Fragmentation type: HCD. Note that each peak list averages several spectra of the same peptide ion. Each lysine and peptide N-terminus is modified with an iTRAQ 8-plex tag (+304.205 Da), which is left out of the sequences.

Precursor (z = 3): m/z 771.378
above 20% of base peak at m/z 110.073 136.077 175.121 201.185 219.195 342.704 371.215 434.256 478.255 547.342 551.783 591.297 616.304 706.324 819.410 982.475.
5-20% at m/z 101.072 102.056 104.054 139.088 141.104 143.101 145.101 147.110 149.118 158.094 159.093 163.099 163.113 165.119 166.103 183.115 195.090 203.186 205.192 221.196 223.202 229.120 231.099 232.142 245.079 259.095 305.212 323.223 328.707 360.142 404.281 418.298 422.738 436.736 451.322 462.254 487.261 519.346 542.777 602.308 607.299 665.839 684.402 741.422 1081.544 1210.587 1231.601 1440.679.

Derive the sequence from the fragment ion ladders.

The precursor appears at m/z 771.378 with charge 3+; its neutral mass is 2311.112 Da.

The y series is read from the C-terminus and starts from water plus a proton (19.018):
y1 175.121: +156.103 = R
y2 232.142: +57.021 = G
y4 462.254: +230.112 = a gap, perhaps M + V
y5 591.297: +129.043 = E
y6 706.324: +115.027 = D
y7 819.410: +113.086 = L/I
y8 982.475: +163.065 = Y
y9 1081.544: +99.069 = V
y10 1210.587: +129.043 = E
y12 1440.679: +230.092 = a gap, perhaps E + T, or M + V
From the end of the y ladder to the whole peptide (MH+): 871.44 = a stretch that the mass alone does not identify

b ladder from the N-terminus, baseline proton = 1.007:
b1 434.256: +433.249 = E with the terminal +304.21
b2 547.342: +113.086 = L/I
b3 684.402: +137.060 = H
b4 741.422: +57.020 = G
b? 1231.601: +490.179 = a stretch that the mass alone does not identify

b 741.422 plus y 1440.679 differs from the neutral mass plus two protons by 131.03 = M

From these steps alone: ELHGM{230.092}EVYLDE{230.112}GR. I and L are not distinguished.

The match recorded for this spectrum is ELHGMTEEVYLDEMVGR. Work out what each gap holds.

Gap 230.092 -> TE (230.090)
Gap 230.112 -> MV (230.109)
Whole peptide: calculated 2311.113 Da, measured 2311.112.

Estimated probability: 99%
Peak assignments: imm. H 110.073 | b4^2+ 371.215 | b1 434.256 | b2 547.342 | b8^2+ 616.304 | b3^2+ 342.704 | y8 982.475 | imm. Y 136.077 | y5 591.297 | y1 175.121 | b6-18^2+ 478.255 | y7 819.410 | y6 706.324 | b7^2+ 551.783 | internal EE 259.095 | y9 1081.544 | b3 684.402 | intact tag 305.212 | b5^2+ 436.736 | b6^2+ 487.261 | y4 462.254 | b7-18^2+ 542.777 | imm. M 104.054 | y10 1210.587 | imm. E 102.056 | b9^2+ 665.839 | a2 519.346 | b8-18^2+ 607.299 | b4 741.422 | y2 232.142 | internal TE 231.099 | internal TEE 360.142 | y12 1440.679 | internal EV 229.120 | internal HG 195.090 | y1-17 158.094 | b8 1231.601 | internal DE 245.079